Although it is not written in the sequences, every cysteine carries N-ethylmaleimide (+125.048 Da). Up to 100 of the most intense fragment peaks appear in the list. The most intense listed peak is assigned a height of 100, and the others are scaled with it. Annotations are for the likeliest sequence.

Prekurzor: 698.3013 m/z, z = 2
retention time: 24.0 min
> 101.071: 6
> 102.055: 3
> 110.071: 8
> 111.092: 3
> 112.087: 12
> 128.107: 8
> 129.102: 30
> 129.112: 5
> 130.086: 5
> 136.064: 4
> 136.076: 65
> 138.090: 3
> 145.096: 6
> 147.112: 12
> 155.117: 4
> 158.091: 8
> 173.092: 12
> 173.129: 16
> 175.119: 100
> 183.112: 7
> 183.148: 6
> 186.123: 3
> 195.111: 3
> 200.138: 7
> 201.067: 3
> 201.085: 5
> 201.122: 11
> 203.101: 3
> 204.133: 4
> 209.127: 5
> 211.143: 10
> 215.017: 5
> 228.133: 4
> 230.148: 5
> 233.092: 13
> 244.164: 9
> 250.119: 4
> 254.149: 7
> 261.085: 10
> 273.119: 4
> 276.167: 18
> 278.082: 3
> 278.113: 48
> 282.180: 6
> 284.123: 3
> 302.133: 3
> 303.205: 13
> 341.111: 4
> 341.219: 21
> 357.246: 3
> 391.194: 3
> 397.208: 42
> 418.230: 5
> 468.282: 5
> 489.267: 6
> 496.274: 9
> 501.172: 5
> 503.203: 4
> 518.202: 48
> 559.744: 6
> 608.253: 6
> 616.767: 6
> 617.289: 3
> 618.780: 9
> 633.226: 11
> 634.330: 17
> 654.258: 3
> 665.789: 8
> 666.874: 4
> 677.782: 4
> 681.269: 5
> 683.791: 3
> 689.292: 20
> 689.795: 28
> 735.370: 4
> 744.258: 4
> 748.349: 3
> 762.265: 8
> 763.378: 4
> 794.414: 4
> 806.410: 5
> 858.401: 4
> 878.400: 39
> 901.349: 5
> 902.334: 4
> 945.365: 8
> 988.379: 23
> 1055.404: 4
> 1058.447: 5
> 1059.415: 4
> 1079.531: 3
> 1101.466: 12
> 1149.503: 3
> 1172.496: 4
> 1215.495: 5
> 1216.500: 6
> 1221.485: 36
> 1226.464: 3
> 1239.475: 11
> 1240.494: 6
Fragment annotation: 175.119 = y1 +R, 518.202 = y3 +CD, 633.226 = y4 +D, 762.265 = y5 +E, 503.203 = y7 2+ +SR, 559.744 = y8 2+ +I, 616.767 = y9 2+ +N, 278.113 = b2 +YN, 391.194 = b3 +I, 634.330 = b5 +SR, 763.378 = b6 +E, 878.400 = b7 +D, 1221.485 = b9 +CD, 158.091 = y1-NH3, 273.119 = y2-NH3, 501.172 = y3-NH3, 744.258 = y5-H2O, 901.349 = y6-NH3, 988.379 = y7-NH3, 1101.466 = y8-NH3, 1215.495 = y9-NH3, 608.253 = y9-NH3 2+, 261.085 = b2-NH3, 250.119 = a2, 689.292 = prec-H2O 2+, 689.795 = prec-NH3 2+, 173.129 = internal IS-CO, 183.112 = internal IS-H2O, 200.138 = internal NI-CO, 201.122 = internal IS, 228.133 = internal NI, 102.055 = immonium E, 112.087 = immonium R-NH3, 129.112 = immonium R, 136.076 = immonium Y, 1216.500 = y9-NH3 13C
Peptide matches:
1. YNISREDCDR [0.99]
Modifications: only the fixed ones | Molecular formula: C56H86N18O22S | Intensity explained: 58% | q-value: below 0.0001 | Protein's organism: Rattus norvegicus | Measured neutral mass: 1394.588 Da | Stretches of unproven order: S4-R5, C8-D9

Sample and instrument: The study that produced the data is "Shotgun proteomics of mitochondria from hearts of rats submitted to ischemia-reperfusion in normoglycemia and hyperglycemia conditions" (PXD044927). In terms of species, the sample is from Rattus norvegicus. Sample conditions: material: cardiac mitochondria; treatment: ex vivo ischemia-reperfusion; medium: hyperglycemic Krebs-Henseleit buffer. The proteins underwent trypsin digestion. These spectra were measured on Q Exactive HF.